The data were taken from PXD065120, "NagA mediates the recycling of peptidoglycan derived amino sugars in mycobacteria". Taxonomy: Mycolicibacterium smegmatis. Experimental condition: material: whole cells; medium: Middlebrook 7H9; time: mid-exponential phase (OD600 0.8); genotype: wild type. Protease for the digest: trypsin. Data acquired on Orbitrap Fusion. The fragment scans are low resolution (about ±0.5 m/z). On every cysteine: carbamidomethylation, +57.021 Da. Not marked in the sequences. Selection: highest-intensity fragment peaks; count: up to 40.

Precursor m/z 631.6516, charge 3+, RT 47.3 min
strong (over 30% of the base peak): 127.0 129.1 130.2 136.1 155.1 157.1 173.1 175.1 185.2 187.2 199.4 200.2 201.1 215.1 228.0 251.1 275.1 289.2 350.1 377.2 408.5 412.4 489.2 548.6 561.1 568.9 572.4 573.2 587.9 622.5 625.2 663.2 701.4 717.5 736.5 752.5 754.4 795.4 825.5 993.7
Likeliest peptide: IVHHTLGDGDFEHFLR [highly likely, 90%]
Formula: C86H125N25O24
Monoisotopic mass: 1891.9329 Da
Mass error: +0.0 ppm
Explained intensity: 17%
Bond coverage: 4 of 15
Measured neutral mass: 1891.933 Da
Annotated peaks:
175.1 y1 +R
572.4 y4 +HFL
561.1 y14+++
350.1 b3 +IVH
157.1 y1-H2O
185.2 a2
701.4 y5 or b6